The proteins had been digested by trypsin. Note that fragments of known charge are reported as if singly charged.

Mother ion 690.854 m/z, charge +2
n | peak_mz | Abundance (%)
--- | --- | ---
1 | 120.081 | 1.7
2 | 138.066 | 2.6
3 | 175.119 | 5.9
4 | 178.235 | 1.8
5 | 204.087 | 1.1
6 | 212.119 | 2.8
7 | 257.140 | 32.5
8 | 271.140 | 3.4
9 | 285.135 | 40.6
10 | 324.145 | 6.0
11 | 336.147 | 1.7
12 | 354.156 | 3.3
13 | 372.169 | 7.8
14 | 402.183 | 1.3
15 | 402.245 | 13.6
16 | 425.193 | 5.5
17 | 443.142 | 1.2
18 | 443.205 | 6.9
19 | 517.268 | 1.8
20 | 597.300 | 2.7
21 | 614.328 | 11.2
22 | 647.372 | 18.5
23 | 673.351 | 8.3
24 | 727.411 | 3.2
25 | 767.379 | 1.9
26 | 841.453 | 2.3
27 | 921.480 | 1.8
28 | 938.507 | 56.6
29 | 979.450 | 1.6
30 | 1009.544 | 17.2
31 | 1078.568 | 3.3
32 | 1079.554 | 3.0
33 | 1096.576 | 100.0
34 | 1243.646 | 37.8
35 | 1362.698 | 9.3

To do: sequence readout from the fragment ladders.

The precursor ion at m/z 690.854 carries charge 2+, so its neutral mass is 1379.693 Da.

Reading the y ions from the C-terminus, with water plus a proton (19.018) as the start:
y1 175.119: +156.101 = R
y3 402.245: +227.126 = a gap that could be A + R, or L/I + N, or Q + V
y4 517.268: +115.023 = D
y5 614.328: +97.060 = P
y6 727.411: +113.083 = L/I
y7 841.453: +114.042 = N
y8 938.507: +97.054 = P
y9 1009.544: +71.037 = A
y10 1096.576: +87.032 = S
y11 1243.646: +147.070 = F
Going from the last y ion to the whole peptide (MH+): 137.05 = H

b ladder as read from the N-terminus, with a proton (1.007) as the base:
b2 285.135: +284.128 = a gap that could be F + H
b3 372.169: +87.034 = S
b4 443.205: +71.036 = A
b(n) 767.379: +324.174 = a gap, left open

These singly charged ions give only part of the sequence: HFSAPNLPD[gap 227.126]R. I and L are not distinguished.

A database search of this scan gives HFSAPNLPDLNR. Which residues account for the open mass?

LN accounts for the 227.126 gap (calc. 227.127).
Total: 1379.695 Da calculated, 1379.693 Da from the precursor.

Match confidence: 99%
Fragment assignments:
m/z 1096.576: y10
m/z 938.507: y8
m/z 285.135: b2
m/z 1243.646: y11
m/z 257.140: a2
m/z 1009.544: y9
m/z 402.245: y3
m/z 614.328: y5
m/z 372.169: b3
m/z 443.205: b4
m/z 175.119: y1
m/z 425.193: b4-H2O
m/z 354.156: b3-H2O
m/z 1078.568: y10-H2O
m/z 727.411: y6
m/z 1079.554: y10-NH3
m/z 597.300: y5-NH3
m/z 841.453: y7
m/z 767.379: b7
m/z 921.480: y8-NH3
m/z 517.268: y4
m/z 120.081: F immonium